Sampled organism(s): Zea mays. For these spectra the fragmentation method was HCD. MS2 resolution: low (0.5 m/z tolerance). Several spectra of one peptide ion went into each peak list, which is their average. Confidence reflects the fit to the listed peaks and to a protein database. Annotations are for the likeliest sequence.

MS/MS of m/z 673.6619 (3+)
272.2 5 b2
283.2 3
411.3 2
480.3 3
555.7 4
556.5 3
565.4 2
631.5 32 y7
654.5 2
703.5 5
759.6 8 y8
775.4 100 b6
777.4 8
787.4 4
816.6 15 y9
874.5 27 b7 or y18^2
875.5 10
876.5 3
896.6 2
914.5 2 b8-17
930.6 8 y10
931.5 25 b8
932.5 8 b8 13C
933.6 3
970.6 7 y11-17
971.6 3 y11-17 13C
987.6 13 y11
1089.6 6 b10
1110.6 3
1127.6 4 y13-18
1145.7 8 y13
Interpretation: RDMAWDVGTGNGQAAASLAK (0.90)
PTMs: none | Intensity explained: 83% | Bond coverage: 9 of 19 | Order not fixed by the main ion series: R1-D2, M3-D6, A14-K20